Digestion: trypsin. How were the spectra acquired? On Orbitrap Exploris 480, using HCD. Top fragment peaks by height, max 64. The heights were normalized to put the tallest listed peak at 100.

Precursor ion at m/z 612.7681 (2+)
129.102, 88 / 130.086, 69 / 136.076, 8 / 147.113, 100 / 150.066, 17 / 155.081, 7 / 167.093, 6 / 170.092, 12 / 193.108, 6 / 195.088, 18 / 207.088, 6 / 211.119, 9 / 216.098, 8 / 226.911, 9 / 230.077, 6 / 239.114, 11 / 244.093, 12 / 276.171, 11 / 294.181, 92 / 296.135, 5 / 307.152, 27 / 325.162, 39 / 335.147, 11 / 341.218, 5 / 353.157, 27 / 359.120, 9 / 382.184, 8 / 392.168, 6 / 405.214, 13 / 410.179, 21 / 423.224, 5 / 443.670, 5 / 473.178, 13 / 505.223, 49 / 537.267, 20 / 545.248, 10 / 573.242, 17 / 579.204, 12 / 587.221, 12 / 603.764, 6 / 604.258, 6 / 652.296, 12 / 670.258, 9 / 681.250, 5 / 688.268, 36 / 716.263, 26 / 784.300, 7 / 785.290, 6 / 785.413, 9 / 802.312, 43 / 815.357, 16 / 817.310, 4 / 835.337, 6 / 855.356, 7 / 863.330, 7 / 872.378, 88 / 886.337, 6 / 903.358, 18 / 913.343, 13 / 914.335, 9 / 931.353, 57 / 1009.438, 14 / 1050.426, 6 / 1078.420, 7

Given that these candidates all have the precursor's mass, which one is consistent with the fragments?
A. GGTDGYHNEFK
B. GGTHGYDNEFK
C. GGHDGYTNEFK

GGTHGYDNEFK, choice B. The matched b and y ions number 11 for A, 17 for B and 9 for C.

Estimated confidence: firm
Identified fragments: {"y1": 147.113, "y2": 294.181, "y3": 423.224, "y4": 537.267, "y5": 652.296, "y6": 815.357, "y7": 872.378, "y8": 1009.438, "y8^2": 505.223, "b3": 216.098, "b4": 353.157, "b5": 410.179, "b6": 573.242, "b7": 688.268, "b8": 802.312, "b9": 931.353, "b10": 1078.420, "y1-18": 129.102, "y1-17": 130.086, "y2-18": 276.171, "y3-18": 405.214, "y7-17": 855.356, "b4-18": 335.147, "b5-18": 392.168, "b7-18": 670.258, "b8-18": 784.300, "b8-17": 785.290, "b9-18": 913.343, "b9-17": 914.335, "a4": 325.162, "a5": 382.184, "a6": 545.248, "a9": 903.358, "a10": 1050.426, "parent-18^2": 603.764, "parent-17^2": 604.258, "int HG-28": 167.093, "int HG": 195.088, "int TH-28": 211.119, "int DN": 230.077, "int TH": 239.114, "int NE": 244.093, "int GTH": 296.135, "int DNE": 359.120, "int HGYD": 473.178, "imm Y": 136.076}